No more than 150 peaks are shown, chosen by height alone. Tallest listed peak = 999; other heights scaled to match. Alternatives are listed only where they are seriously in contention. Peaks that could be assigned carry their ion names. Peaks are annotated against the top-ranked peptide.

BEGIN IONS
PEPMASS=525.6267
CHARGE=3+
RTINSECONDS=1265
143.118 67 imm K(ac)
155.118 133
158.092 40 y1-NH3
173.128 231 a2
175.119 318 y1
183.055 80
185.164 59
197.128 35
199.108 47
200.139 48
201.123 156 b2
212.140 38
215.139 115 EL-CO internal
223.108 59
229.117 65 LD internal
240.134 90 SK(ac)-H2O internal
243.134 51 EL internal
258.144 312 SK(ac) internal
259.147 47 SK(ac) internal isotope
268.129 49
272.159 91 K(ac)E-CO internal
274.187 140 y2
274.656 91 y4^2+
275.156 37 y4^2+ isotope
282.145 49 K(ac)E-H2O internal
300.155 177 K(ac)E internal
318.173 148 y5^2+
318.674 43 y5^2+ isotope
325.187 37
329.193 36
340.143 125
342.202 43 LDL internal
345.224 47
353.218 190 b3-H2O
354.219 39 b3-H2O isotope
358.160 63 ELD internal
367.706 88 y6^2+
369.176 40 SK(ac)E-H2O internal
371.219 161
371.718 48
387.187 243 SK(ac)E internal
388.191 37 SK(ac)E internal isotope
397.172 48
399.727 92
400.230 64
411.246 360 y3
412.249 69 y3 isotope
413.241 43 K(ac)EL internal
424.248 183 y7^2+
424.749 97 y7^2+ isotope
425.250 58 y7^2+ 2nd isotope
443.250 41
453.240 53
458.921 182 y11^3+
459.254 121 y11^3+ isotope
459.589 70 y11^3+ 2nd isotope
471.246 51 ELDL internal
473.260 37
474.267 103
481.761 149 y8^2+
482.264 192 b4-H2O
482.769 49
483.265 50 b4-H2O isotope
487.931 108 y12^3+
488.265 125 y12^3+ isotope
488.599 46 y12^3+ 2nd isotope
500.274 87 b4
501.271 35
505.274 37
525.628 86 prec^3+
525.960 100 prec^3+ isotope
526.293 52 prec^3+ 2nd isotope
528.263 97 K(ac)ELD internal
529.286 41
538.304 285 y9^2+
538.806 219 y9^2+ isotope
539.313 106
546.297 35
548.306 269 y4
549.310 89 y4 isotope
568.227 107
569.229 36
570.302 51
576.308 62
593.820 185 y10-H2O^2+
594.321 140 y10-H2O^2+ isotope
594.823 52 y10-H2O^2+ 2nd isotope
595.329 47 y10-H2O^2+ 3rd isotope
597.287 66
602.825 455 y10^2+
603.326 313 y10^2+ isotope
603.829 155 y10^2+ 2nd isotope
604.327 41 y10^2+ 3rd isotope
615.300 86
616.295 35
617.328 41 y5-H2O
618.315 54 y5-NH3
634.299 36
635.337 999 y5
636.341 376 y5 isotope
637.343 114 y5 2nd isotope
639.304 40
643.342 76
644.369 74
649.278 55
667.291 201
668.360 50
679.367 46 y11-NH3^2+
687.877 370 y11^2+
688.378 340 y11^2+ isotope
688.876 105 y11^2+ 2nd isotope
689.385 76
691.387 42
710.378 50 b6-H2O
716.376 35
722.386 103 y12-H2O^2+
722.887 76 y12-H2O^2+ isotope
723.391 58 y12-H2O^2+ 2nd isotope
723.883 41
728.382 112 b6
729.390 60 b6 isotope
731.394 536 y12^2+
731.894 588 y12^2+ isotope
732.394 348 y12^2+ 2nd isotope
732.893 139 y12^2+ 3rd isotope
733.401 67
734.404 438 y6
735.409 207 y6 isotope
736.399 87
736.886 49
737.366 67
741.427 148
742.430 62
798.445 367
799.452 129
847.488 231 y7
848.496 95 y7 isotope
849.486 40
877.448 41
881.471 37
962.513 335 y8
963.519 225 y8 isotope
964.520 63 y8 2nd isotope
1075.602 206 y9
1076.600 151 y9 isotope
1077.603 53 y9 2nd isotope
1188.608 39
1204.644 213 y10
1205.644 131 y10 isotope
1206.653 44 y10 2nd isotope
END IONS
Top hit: LSK(ac)ELDLVSHHVR - 0.65; else (ac)-LSKELDLVSHHVR - 0.35
Source protein: Nucleobindin-2 (NUCB2, P80303); Residues: 88-100; Measured neutral mass: 1573.858 Da

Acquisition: Species sampled: Homo sapiens. The sample: run type: fraction series; strain: Jurkat; material: cell lysate; extract: ubiquitinated peptides (COFRADIC enrichment); method: Q Exactive. Proteins were subjected to digestion with trypsin. Dissociation method: HCD.